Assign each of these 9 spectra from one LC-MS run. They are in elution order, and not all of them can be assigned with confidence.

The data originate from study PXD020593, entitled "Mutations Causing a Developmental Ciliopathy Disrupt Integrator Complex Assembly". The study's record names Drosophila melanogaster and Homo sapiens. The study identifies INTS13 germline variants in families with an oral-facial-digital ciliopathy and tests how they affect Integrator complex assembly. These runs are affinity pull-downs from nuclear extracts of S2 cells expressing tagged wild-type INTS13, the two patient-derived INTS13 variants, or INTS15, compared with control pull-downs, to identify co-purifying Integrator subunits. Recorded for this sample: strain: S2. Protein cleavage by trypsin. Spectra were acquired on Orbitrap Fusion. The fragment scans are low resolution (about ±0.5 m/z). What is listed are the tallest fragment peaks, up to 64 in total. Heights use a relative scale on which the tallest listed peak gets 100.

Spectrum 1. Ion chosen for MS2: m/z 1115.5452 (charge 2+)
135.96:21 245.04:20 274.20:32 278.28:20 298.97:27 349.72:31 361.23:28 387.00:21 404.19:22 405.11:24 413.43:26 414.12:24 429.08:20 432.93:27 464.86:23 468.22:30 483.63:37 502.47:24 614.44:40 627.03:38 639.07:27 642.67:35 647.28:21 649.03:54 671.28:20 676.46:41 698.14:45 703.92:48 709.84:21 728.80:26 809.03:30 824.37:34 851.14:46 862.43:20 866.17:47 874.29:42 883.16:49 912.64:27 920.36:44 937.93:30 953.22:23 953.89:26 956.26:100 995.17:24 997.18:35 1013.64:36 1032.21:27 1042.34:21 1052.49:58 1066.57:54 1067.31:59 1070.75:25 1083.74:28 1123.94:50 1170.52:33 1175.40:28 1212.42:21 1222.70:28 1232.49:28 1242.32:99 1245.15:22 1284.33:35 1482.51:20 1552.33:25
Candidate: SATTSNSVTPATSAAPSPAPASEK (60%)
Interpreted peaks: 642.67 -> y14²⁺, 649.03 -> b7, 883.16 -> y9, 1284.33 -> y14, 1482.51 -> y16

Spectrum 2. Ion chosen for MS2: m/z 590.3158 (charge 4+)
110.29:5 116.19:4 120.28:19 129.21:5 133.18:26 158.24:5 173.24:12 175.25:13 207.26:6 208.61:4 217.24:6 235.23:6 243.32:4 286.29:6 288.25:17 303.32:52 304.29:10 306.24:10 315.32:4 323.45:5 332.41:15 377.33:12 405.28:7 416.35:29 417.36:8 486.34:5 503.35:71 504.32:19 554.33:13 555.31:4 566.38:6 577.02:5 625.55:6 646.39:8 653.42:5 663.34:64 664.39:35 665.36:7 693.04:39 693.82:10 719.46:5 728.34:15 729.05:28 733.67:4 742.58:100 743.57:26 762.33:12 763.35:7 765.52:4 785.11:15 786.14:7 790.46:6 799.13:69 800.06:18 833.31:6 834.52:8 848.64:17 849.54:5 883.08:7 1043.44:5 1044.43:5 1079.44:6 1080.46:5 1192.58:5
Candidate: FSAVADKNPLHFGVIVC(cam)SLGAR (99%)
From protein: FACT complex subunit spt16 (dre4, Q8IRG6)
Interpreted peaks: 110.29 -> imm(H), 158.24 -> y1-NH3, 175.25 -> y1, 207.26 -> a2, 217.24 -> b2-H2O, 235.23 -> b2, 286.29 -> y3-NH3, 288.25 -> b3-H2O, 303.32 -> y3, 306.24 -> b3, 332.41 -> y6²⁺, 377.33 -> a4, 405.28 -> b4, 416.35 -> y4, 486.34 -> y5-NH3, 503.35 -> y5, 504.32 -> y5 iso1, 663.34 -> y6, 693.04 -> b13²⁺, 719.46 -> b7, 729.05 -> b21³⁺, 742.58 -> b14²⁺, 762.33 -> y7, 763.35 -> y7 iso1, 799.13 -> b15²⁺, 848.64 -> b16²⁺

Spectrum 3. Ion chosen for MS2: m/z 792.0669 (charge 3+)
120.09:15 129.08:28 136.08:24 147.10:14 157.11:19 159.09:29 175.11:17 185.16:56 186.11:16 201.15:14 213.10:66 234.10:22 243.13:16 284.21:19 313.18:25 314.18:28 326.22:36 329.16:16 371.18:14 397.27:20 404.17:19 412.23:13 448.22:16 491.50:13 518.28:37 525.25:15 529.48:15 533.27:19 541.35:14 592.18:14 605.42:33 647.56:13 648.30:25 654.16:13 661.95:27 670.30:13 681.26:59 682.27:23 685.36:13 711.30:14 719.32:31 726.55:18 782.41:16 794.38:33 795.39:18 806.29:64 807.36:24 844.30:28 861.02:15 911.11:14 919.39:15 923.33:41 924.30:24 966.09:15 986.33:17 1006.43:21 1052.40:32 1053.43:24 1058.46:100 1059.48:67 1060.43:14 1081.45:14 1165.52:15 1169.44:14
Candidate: GKDVVHQMSVQLEELYNGATR (99%)
From protein: DnaJ-like-2, isoform A (Droj2, Q9VFV9)
Interpreted peaks: 136.08 -> imm(Y), 175.11 -> y1, 329.16 -> y3-H2O, 404.17 -> y4, 448.22 -> b8²⁺, 518.28 -> y5, 541.35 -> b10²⁺, 605.42 -> b11²⁺, 647.56 -> y11²⁺, 661.95 -> b12²⁺, 681.26 -> y6, 682.27 -> y6 iso1, 726.55 -> b13²⁺, 794.38 -> y7, 795.39 -> y7 iso1, 806.29 -> y14²⁺, 861.02 -> y15-H2O²⁺, 923.33 -> y8, 924.30 -> y8 iso1, 1052.40 -> y9, 1053.43 -> y9 iso1, 1081.45 -> b10, 1165.52 -> y10

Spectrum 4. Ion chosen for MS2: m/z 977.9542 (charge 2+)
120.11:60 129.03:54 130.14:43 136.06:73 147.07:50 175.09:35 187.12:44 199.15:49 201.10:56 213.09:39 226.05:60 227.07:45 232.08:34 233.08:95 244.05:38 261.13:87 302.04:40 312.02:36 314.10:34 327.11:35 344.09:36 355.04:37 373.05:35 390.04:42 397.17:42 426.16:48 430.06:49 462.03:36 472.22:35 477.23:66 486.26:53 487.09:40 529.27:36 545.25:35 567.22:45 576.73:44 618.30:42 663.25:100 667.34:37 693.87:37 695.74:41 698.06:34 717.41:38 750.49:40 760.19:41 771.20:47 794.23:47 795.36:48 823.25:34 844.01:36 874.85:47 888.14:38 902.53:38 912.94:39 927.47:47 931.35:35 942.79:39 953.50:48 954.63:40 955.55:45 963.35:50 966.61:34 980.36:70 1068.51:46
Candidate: LFTAAEGGEVWMWSENK (90%)
Interpreted peaks: 120.11 -> imm(F), 129.03 -> y1-H2O, 147.07 -> y1, 233.08 -> a2, 261.13 -> y2 or b2, 390.04 -> y3, 477.23 -> y4, 486.26 -> b5-H2O, 663.25 -> y5, 794.23 -> y6, 980.36 -> y7

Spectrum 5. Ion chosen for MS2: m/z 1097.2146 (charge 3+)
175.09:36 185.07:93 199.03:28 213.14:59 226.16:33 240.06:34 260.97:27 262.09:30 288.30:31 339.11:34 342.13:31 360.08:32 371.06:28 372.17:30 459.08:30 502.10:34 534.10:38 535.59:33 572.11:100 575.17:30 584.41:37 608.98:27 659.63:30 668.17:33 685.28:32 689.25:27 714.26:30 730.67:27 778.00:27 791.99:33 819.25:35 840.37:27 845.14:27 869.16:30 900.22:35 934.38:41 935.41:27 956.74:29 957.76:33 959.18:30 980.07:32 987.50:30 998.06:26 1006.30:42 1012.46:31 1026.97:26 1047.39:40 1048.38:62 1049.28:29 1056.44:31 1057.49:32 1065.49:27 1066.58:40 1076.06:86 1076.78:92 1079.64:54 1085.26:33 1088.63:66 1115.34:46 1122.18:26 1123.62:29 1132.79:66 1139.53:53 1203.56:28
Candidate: LVIEESLNQLPYTHC(cam)DVETPTGAIYEGLK (90%)
From protein: Uracil phosphoribosyltransferase homolog (kri, M9PHI7)
Interpreted peaks: 185.07 -> a2, 213.14 -> b2, 584.41 -> b5, 608.98 -> y5, 689.25 -> y13²⁺, 819.25 -> b14²⁺, 956.74 -> b16²⁺, 1006.30 -> b17²⁺, 1048.38 -> y10, 1049.28 -> y10 iso1, 1076.06 -> y19²⁺, 1123.62 -> y20-H2O²⁺, 1132.79 -> y20²⁺, 1139.53 -> b10

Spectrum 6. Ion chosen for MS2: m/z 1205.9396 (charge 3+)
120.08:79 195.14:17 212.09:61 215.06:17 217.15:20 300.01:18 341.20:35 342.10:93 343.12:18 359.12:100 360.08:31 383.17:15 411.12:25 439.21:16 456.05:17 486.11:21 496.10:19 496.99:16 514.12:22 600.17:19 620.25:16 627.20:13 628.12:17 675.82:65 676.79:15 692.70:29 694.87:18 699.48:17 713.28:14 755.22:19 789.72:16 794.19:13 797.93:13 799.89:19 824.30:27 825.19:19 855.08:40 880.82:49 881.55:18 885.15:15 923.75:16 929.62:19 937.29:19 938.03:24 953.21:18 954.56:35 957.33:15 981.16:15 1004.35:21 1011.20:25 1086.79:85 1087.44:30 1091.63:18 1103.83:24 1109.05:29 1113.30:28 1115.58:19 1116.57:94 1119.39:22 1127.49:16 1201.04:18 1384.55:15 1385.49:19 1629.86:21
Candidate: NPFPPQYAAISEQHQPAELIPGFSTIEYTITR (60%)
Interpreted peaks: 120.08 -> imm(F), 195.14 -> b2-NH3 or y3²⁺, 212.09 -> b2, 341.20 -> b3-H2O or b6²⁺, 342.10 -> b3-NH3, 359.12 -> b3, 360.08 -> b3 iso1, 439.21 -> b4-NH3, 456.05 -> b4, 855.08 -> b15²⁺, 954.56 -> y17²⁺, 1087.44 -> y19²⁺, 1116.57 -> b20²⁺, 1384.55 -> y12

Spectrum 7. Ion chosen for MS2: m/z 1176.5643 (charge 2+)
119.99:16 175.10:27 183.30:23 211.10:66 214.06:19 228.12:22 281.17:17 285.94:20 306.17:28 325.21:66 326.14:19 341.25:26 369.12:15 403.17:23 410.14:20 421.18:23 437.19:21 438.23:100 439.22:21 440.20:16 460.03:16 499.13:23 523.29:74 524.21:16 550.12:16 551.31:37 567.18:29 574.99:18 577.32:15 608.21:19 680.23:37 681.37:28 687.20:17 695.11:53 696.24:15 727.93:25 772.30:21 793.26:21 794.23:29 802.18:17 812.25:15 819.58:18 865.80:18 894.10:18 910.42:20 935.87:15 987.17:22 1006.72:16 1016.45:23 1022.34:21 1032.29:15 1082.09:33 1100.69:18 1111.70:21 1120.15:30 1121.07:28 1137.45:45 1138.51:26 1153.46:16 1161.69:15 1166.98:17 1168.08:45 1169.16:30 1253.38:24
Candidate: LPLNIEC(cam)FLDDIDVSSSMQR (99%)
From protein: Hsc70Cb, isoform G (Hsp110, M9MSL3)
Interpreted peaks: 119.99 -> imm(F), 175.10 -> y1, 211.10 -> b2, 306.17 -> b3-H2O, 410.14 -> a4, 421.18 -> b4-NH3, 438.23 -> b4, 439.22 -> b4 iso1, 523.29 -> a5, 551.31 -> b5, 608.21 -> y5, 680.23 -> b6, 695.11 -> y6, 696.24 -> y6 iso1, 794.23 -> y7, 1022.34 -> y9, 1120.15 -> y19²⁺, 1137.45 -> y10, 1138.51 -> y10 iso1

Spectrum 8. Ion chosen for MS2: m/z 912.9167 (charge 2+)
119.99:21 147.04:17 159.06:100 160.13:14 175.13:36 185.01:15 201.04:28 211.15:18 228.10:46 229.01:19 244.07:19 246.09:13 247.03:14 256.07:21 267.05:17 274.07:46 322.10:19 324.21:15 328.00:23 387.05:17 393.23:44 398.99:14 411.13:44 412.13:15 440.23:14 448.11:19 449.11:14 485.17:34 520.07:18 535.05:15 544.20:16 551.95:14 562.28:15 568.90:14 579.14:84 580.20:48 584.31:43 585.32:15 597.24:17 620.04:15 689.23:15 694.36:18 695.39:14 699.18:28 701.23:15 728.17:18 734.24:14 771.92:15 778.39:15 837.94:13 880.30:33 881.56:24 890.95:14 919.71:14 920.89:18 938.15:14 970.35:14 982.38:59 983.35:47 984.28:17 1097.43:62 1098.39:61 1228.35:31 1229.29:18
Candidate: (pyro)-QVISWMDAPDDVYFR (99%)
From protein: Metastasis-associated protein MTA3 (MTA1-like, A0A0B4KG70)
Interpreted peaks: 119.99 -> imm(F), 159.06 -> imm(W), 175.13 -> y1, 211.15 -> b2, 322.10 -> y2, 324.21 -> b3, 393.23 -> b4-H2O, 411.13 -> b4, 412.13 -> b4 iso1, 485.17 -> y3, 579.14 -> b5-H2O, 584.31 -> y4, 585.32 -> y4 iso1, 597.24 -> b5, 699.18 -> y5, 728.17 -> b6, 982.38 -> y8, 983.35 -> y8 iso1, 1097.43 -> y9, 1228.35 -> y10, 1229.29 -> y10 iso1

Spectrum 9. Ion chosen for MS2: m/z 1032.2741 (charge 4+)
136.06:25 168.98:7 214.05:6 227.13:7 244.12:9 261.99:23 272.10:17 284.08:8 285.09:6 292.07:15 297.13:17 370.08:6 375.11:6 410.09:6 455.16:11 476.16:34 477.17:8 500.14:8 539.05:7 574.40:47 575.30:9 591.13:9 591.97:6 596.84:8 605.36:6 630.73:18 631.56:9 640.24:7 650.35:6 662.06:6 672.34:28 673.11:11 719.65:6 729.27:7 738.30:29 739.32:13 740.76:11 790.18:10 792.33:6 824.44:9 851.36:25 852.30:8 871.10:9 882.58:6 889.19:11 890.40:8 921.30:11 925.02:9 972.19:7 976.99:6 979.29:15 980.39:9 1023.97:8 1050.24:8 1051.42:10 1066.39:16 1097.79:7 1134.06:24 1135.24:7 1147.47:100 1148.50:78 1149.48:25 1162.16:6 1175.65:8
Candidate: TC(cam)ITENAVYQYLSPELDKLQLESGILPAQIFDGFPR (90%)
From protein: Uncharacterized protein, isoform D (Dmel\CG31974, M9PDQ9)
Interpreted peaks: 136.06 -> imm(Y), 261.99 -> b2, 272.10 -> y2, 375.11 -> b3, 476.16 -> y4 or b4, 574.40 -> y10²⁺, 591.13 -> y5, 605.36 -> b5, 630.73 -> y11²⁺, 672.34 -> b11²⁺, 738.30 -> y6, 739.32 -> y6 iso1, 790.18 -> b7, 851.36 -> y7, 852.30 -> y7 iso1, 889.19 -> b8, 979.29 -> y8, 980.39 -> y8 iso1, 1147.47 -> y10, 1148.50 -> y10 iso1